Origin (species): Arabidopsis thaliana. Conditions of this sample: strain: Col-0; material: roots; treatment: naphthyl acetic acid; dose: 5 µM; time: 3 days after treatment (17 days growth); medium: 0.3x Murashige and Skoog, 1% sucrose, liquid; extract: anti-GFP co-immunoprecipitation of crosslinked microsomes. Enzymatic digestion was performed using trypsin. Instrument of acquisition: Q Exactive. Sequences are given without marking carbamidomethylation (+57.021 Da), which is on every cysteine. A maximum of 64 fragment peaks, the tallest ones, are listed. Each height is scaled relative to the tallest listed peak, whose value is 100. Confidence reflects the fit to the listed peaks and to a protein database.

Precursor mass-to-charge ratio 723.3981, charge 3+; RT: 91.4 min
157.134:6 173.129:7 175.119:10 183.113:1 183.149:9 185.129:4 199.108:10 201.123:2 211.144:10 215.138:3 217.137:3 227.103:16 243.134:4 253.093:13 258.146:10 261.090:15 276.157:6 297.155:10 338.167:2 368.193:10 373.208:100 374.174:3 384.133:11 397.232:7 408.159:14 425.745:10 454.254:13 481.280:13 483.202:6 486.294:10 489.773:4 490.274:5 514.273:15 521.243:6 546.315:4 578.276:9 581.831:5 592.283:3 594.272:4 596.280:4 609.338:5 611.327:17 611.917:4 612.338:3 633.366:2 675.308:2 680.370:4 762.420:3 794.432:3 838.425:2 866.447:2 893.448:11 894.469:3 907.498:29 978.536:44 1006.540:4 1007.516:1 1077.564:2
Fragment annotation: internal AI-CO 157.134, a2 183.149, internal AI 185.129, internal PE-CO 199.108, b2 211.144, internal PE 227.103, y2-H2O 258.146, internal ME 261.090, y2 276.157, internal PAQ 297.155, internal PAQA 368.193, y3 373.208, internal IME 374.174, internal MEF 408.159, b5 481.280, y4 486.294, internal IMEF 521.243, y5 633.366, y7 893.448, b11 907.498, b12 978.536, y8 1006.540, y9 1077.564
Candidate: LPAQAIGAAGGALAIMEFIPEK (confident, 98%)
PTMs: none | Error: +0.6 ppm | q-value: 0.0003 | Protein match: Aquaporin SIP1-1 (SIP1-1, Q9M8W5) | Residues: 94-115 | Measured neutral mass: 2167.172 Da